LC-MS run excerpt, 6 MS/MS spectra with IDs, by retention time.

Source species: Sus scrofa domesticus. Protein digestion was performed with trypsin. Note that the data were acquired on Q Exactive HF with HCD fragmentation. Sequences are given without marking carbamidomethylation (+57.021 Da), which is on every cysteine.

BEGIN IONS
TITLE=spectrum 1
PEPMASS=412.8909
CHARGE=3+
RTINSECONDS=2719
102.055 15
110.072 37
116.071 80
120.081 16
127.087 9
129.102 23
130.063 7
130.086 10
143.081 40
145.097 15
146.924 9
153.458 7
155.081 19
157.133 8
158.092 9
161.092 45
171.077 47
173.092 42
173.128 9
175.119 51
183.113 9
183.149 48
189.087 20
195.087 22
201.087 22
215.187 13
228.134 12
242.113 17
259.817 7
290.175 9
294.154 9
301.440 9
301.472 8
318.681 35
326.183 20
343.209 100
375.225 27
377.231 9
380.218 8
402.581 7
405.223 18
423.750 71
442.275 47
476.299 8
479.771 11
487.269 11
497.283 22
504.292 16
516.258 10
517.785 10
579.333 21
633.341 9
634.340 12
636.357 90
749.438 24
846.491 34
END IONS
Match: STAEPLGHVPAR selected as M+2
P(correct): 99%
Molecular formula: C53H87N17O17
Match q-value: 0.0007
Measured neutral mass: 1235.651 Da (M+2 peak)
Ion assignments: E immonium at 102.055, H immonium at 110.072, int TA-CO at 145.097, int TA-H2O at 155.081, y1-NH3 at 158.092, a2 at 161.092, b2-H2O at 171.077, int TA at 173.092, y1 at 175.119, b2 at 189.087, int GH at 195.087, int AE at 201.087, b3-H2O at 242.113, y5(2+) at 290.175, int GHV at 294.154, y6(2+) at 318.681, y3-NH3 at 326.183, y3 at 343.209, y7(2+) at 375.225, int PLGH at 405.223, y8(2+) at 423.750, y4 at 442.275, int PLGHV at 504.292, y5 at 579.333, y6 at 636.357, y7 at 749.438, y8 at 846.491

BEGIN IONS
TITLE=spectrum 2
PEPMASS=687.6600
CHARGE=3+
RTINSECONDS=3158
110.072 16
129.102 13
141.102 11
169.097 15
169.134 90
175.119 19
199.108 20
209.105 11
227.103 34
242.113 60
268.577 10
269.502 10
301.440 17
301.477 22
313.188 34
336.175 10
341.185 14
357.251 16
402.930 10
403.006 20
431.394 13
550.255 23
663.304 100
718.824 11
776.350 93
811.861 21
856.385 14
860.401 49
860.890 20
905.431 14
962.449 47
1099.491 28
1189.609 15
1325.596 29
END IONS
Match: SGPVPAPEPEHGSGQCGGAIR selected as M+1
P(correct): 90%
Molecular formula: C85H134N28O30S
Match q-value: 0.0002
Measured neutral mass: 2059.958 Da (M+1 peak)
Ion assignments: H immonium at 110.072, int PA-CO at 141.102, int PA at 169.097, y1 at 175.119, int PE-CO at 199.108, int PE at 227.103, b3 at 242.113, a4 at 313.188, b4 at 341.185, y11(2+) at 550.255, y13(2+) at 663.304, y14-H2O(2+) at 718.824, y15(2+) at 776.350, y16(2+) at 811.861, y17(2+) at 860.401, y9 at 905.431, y10 at 962.449, y11 at 1099.491, y13 at 1325.596

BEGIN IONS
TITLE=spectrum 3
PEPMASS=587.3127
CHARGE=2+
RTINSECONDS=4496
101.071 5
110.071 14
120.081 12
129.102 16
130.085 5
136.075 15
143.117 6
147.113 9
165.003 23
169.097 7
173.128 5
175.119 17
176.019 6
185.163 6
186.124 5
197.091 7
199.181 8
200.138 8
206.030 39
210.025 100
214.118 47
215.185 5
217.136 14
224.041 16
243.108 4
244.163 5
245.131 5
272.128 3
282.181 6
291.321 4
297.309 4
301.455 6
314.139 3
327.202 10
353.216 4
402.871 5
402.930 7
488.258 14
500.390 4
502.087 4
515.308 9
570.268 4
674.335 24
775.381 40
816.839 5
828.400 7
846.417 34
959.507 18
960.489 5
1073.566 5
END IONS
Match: VNLATWNQAR selected as M+1
P(correct): 99%
Molecular formula: C51H81N17O15
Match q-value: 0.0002
Measured neutral mass: 1172.611 Da (M+1 peak)
Ion assignments: Q immonium at 101.071, y1 at 175.119, a2 at 186.124, b2-NH3 at 197.091, b2 at 214.118, b3 at 327.202, y4 at 488.258, y5 at 674.335, y6 at 775.381, y7-H2O at 828.400, y7 at 846.417, y8 at 959.507

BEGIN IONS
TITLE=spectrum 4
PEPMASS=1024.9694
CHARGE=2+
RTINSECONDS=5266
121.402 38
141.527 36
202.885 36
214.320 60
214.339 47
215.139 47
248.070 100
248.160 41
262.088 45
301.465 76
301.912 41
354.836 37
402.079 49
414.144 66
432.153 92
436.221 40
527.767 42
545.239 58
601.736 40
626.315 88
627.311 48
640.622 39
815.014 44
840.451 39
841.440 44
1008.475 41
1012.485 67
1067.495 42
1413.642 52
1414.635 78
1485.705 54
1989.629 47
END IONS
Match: SCTTLAGTGDAGDTIGSSFTK selected as M+2
P(correct): 90%
Molecular formula: C83H135N23O35S
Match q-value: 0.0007
Measured neutral mass: 2047.924 Da (M+2 peak)
Ion assignments: b2 at 248.070, y2 at 248.160, b4-H2O at 432.153, b5-H2O at 545.239, y6 at 626.315, y8 at 840.451, y10 at 1012.485, y15 at 1413.642, y15 isotope at 1414.635

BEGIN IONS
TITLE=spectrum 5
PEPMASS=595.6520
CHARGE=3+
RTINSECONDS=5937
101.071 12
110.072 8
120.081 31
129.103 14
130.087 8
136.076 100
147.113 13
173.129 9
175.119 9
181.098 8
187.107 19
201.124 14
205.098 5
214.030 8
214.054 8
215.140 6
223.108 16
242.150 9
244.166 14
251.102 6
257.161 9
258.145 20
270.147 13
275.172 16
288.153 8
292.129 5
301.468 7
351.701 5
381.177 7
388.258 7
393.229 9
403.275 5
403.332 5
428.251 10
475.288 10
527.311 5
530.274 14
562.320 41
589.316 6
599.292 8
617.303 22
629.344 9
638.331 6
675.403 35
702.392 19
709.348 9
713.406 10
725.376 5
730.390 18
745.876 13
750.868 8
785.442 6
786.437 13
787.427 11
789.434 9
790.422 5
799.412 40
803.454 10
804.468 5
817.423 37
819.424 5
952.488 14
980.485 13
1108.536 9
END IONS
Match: MRLESLSYQLSSLQK selected as M+2
P(correct): 99%
Molecular formula: C77H131N21O25S
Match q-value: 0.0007
Measured neutral mass: 1783.934 Da (M+2 peak)
Ion assignments: Q immonium at 101.071, y1-H2O at 129.103, y1-NH3 at 130.087, Y immonium at 136.076, y1 at 147.113, b3(2+) at 201.124, int SY-CO at 223.108, int QL at 242.150, int SY at 251.102, y2-H2O at 257.161, y2-NH3 at 258.145, y2 at 275.172, b2 at 288.153, int YQ at 292.129, y3 at 388.258, y7-H2O(2+) at 393.229, y4 at 475.288, b4 at 530.274, y5 at 562.320, parent-NH3(3+) at 589.316, b5-H2O at 599.292, b5 at 617.303, y6 at 675.403, a6 at 702.392, b6 at 730.390, b13-H2O(2+) at 745.876, y7-H2O at 785.442, y7-NH3 at 786.437, a7 at 789.434, b7-H2O at 799.412, y7 at 803.454, b7 at 817.423, a8 at 952.488, b8 at 980.485, b9 at 1108.536

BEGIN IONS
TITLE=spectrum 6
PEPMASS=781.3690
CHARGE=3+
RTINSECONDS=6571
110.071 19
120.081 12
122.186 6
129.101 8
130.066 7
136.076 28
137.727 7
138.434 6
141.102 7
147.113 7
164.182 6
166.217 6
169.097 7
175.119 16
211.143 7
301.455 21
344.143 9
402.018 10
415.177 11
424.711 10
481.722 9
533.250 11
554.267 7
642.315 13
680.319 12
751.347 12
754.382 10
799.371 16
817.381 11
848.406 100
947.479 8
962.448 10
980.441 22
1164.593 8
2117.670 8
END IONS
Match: HFSSLSGTYVEDAVPAFTPCR selected as M+1
P(correct): 90%
Molecular formula: C104H153N27O33S
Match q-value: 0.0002
Measured neutral mass: 2341.085 Da (M+1 peak)
Ion assignments: H immonium at 110.071, F immonium at 120.081, Y immonium at 136.076, int PA-CO at 141.102, int PA at 169.097, y1 at 175.119, int VED at 344.143, y3-NH3 at 415.177, y7(2+) at 424.711, b9-H2O(2+) at 481.722, y4 at 533.250, b5-H2O at 554.267, y5 at 680.319, y6 at 751.347, b8-H2O at 799.371, b8 at 817.381, y7 at 848.406, y8 at 947.479, b9-H2O at 962.448, b9 at 980.441